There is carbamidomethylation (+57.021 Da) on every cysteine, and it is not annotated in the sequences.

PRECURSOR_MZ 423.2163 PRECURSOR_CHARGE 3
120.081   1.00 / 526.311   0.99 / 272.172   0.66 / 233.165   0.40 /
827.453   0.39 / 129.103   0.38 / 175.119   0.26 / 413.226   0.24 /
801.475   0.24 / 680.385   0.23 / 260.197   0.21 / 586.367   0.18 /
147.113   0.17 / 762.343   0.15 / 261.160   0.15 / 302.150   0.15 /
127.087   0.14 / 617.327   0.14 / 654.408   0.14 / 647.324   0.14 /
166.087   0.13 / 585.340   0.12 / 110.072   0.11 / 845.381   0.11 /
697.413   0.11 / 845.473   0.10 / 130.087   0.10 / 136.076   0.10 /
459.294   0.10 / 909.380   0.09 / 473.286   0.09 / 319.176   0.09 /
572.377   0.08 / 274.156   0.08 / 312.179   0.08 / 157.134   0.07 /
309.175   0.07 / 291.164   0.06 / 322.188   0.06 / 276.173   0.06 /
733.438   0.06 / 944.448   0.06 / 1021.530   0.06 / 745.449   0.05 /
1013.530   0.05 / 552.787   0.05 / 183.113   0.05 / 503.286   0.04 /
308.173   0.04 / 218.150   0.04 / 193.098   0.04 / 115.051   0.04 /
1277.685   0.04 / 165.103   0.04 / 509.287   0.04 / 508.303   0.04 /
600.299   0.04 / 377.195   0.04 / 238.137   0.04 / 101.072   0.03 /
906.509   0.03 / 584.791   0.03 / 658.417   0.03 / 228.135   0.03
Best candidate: VM(+15.99)DLDRFDLK
Conf.: 99%
Mods: oxidation on M2; Chemical formula: C55H90N14O18S; Calculated monoisotopic mass: 1266.6278 Da; Precursor mass error: -0.6 ppm; Bond coverage: 5 of 9; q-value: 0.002; Source protein: Catalase-peroxidase (katG, A0A7H8UBD6); Residues: 717-726; Organism: Enterobacter cloacae; Residues the ladder does not order: L4-D8
Labelled peaks:
120.081   1.00 "immonium F" / 526.311   0.99 "?" / 272.172   0.66 "?" / 233.165   0.40 "?" /
827.453   0.39 "?" / 129.103   0.38 "y1-H2O" / 175.119   0.26 "?" / 413.226   0.24 "?" /
801.475   0.24 "?" / 680.385   0.23 "?" / 260.197   0.21 "y2" / 586.367   0.18 "?" /
147.113   0.17 "y1" / 762.343   0.15 "?" / 261.160   0.15 "?" / 302.150   0.15 "?" /
127.087   0.14 "?" / 617.327   0.14 "?" / 654.408   0.14 "?" / 647.324   0.14 "?" /
166.087   0.13 "?" / 585.340   0.12 "?" / 110.072   0.11 "?" / 845.381   0.11 "?" /
697.413   0.11 "?" / 845.473   0.10 "?" / 130.087   0.10 "y1-NH3" / 136.076   0.10 "?" /
459.294   0.10 "?" / 909.380   0.09 "?" / 473.286   0.09 "?" / 319.176   0.09 "?" /
572.377   0.08 "?" / 274.156   0.08 "?" / 312.179   0.08 "?" / 157.134   0.07 "?" /
309.175   0.07 "?" / 291.164   0.06 "?" / 322.188   0.06 "?" / 276.173   0.06 "?" /
733.438   0.06 "?" / 944.448   0.06 "b8-CH4SO" / 1021.530   0.06 "y8" / 745.449   0.05 "?" /
1013.530   0.05 "?" / 552.787   0.05 "y9-CH4SO^2" / 183.113   0.05 "b2-CH4SO" / 503.286   0.04 "?" /
308.173   0.04 "?" / 218.150   0.04 "?" / 193.098   0.04 "?" / 115.051   0.04 "?" /
1277.685   0.04 "?" / 165.103   0.04 "?" / 509.287   0.04 "?" / 508.303   0.04 "?" /
600.299   0.04 "?" / 377.195   0.04 "?" / 238.137   0.04 "?" / 101.072   0.03 "?" /
906.509   0.03 "y7" / 584.791   0.03 "y9^2" / 658.417   0.03 "?" / 228.135   0.03 "?"

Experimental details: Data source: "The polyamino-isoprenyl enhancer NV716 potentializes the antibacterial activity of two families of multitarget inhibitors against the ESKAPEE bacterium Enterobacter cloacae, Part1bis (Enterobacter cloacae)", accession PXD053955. The sample was taken from Enterobacter cloacae. Sample conditions: strain: ATCC 23355; material: cell lysate; extract: streptavidin enrichment of click-labelled proteins. Digestion: trypsin. The experiment used Q Exactive Plus as its mass spectrometer. Processing: isotope clusters collapsed and converted to charge 1; other peaks left as measured.